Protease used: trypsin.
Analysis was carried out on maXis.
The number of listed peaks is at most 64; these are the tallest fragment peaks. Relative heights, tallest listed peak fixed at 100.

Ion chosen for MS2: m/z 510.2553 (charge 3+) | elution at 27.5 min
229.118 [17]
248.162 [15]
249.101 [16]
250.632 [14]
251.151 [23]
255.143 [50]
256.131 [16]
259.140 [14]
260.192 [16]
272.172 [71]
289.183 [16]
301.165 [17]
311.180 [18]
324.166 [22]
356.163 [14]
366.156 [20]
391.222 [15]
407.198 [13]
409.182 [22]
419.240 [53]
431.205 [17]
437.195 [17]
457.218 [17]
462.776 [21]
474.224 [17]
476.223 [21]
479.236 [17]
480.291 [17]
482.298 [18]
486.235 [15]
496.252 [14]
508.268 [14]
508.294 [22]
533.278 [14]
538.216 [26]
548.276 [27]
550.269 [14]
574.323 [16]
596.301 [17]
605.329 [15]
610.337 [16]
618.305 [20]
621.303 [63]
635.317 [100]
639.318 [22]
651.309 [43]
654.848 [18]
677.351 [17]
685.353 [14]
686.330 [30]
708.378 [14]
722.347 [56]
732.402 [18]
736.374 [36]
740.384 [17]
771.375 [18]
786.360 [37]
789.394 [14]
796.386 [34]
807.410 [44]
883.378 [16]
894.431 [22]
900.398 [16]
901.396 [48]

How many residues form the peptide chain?
15 residues in total.

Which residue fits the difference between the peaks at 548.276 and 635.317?
They sit 87.041 apart, and that matches serine (S) (residue mass 87.032).

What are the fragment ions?
272.172 is y2, 419.240 is y3, 548.276 is y4, 635.317 is y5, 722.347 is y6, 508.294 is b5, 736.374 is b8, 807.410 is b9, 255.143 is y2-NH3, 789.394 is b9-H2O, 480.291 is a5, 708.378 is a8

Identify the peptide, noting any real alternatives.
SGLLHGGNASSEFPR (confidence 0.99)

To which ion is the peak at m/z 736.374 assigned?
The ion at m/z 736.374 is b8, corresponding to the first 8 residues (SGLLHGGN), charge 1+.

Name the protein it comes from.
Poly(A)-specific ribonuclease PARN (PARN, Q9LG26), residues 224 to 238; the same sequence is also encoded elsewhere (other genes: 2).

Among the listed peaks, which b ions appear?
b5, b8 and b9.